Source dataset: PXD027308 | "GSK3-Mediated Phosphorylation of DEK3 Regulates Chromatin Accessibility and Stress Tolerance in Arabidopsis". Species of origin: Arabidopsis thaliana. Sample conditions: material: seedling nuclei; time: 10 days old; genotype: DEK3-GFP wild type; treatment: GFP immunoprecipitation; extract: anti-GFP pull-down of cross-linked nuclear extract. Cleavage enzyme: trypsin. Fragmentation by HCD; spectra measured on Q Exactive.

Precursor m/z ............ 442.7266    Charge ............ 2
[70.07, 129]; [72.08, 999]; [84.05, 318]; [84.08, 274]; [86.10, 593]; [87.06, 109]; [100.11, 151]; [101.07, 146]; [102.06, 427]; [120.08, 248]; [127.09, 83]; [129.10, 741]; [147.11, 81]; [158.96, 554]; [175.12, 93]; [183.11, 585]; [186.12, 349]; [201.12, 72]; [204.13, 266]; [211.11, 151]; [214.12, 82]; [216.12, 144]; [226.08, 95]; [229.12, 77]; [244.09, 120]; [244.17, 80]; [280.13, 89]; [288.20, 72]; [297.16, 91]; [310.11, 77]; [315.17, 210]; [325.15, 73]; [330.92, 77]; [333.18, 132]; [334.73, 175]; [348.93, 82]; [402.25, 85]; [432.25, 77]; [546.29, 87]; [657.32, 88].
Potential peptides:
1. QVE(-h2o)NVEGK: 90%
PTMs: dehydration on E3; Theoretical neutral mass: 883.4399 Da; Mass error: -1.5 ppm; Intensity explained: 54%; Bonds covered: 6 of 7; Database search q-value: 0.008
Fragment assignments: imm V = 72.08, y1-H2O = 129.10, imm E = 102.06, y2-H2O = 186.12, imm E-H2O = 84.05, imm K-NH3 = 84.08, y2 = 204.13, y3-H2O = 315.17, b2-NH3 = 211.11, a1 = 101.07, y3 = 333.18, imm N = 87.06, y6 = 657.32, y5 = 546.29, y1 = 147.11, y4 = 432.25, internal-VE(-h2o)N = 325.15